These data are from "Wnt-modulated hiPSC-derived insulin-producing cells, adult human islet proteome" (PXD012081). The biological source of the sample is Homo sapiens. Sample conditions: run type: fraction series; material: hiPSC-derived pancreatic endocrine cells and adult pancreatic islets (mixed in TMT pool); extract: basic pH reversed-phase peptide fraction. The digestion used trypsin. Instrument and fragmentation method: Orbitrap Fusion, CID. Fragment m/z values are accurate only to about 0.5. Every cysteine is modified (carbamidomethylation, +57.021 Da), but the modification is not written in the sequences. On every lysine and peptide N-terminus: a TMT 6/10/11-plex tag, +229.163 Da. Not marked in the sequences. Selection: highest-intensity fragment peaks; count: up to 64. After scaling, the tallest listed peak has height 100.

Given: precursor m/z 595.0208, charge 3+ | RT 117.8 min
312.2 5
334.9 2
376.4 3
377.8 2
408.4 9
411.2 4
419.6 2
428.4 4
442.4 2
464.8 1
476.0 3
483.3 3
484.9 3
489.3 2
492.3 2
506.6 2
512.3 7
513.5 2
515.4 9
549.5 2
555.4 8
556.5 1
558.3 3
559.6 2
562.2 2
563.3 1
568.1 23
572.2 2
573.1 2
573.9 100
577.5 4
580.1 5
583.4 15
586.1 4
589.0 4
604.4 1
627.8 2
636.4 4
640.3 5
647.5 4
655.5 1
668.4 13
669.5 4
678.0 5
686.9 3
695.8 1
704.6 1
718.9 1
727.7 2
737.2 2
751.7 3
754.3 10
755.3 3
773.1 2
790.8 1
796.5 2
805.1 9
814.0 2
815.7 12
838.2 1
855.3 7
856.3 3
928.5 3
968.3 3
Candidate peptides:
* VIILM(+15.99)LTNQTVHR (0.99)
Modified residues: oxidation on M5
Chemical formula: C76[13C]4H140N21[15N]O21S
Share of listed intensity explained: 29%
Bonds covered: 10 of 12
Source protein: Nuclear pore complex protein Nup160 (NUP160, Q12769)
Position in protein: 151-163
Precursor neutral mass: 1782.041 Da
Stretches of unproven order: V1-I3
Annotation: y2 312.2 | b5++ 408.4 | y3 411.2 | y7++ 428.4 | y8++ 484.9 | y4 512.3 | b7++ 515.4 | b3 555.4 | b3 isotope 556.5 | y9++ 558.3 | b9++ 636.4 | y5 640.3 | b4 668.4 | b4 isotope 669.5 | b10++ 686.9 | y6 754.3 | y6 isotope 755.3 | b12++ 805.1